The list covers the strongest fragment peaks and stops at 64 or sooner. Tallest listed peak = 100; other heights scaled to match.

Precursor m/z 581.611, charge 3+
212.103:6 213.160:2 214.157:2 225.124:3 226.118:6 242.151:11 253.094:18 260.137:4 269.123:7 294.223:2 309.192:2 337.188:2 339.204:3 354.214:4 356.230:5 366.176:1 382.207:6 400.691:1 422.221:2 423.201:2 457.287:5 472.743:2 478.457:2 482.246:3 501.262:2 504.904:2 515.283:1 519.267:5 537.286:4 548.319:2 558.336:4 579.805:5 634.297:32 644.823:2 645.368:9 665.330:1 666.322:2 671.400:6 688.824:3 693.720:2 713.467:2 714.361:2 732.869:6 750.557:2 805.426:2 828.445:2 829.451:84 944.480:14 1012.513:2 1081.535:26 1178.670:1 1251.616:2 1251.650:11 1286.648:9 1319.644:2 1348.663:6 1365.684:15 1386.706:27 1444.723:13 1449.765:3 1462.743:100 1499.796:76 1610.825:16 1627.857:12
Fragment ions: 1462.74 -> y13, 829.45 -> y7, 634.30 -> int(PNGLHD), 1081.54 -> y9, 253.09 -> a2, 1365.68 -> y12, 944.48 -> y8, 1444.72 -> y13-H2O, 1251.65 -> y11, 645.37 -> y5, 269.12 -> int(PNG), 732.87 -> b14-H3PO4(2+), 1348.66 -> y12-NH3, 382.21 -> int(IPNG), 212.10 -> int(PN), 457.29 -> y3, 519.27 -> int(PNGLH), 558.34 -> y4, 472.74 -> y8(2+), 423.20 -> int(GLHD), 294.22 -> y2, 366.18 -> int(LHD)
Interpretation: S[Phospho]IPNGLHDPSSTYIR[Label:13C(6)]
Confidence in the match: 0.99
Formula: C66[13C]6H114N21O27P
Intensity explained: 61%
Cleavages seen: 10 of 14
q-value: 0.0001
Measured neutral mass: 1741.811 Da

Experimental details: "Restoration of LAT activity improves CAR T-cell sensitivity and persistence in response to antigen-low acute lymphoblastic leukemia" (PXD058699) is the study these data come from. Organism(s): Homo sapiens. Protein cleavage by trypsin. Mass spectrometer: Q Exactive HF-X. Fragments with a clear isotope pattern were recalculated as singly charged ions.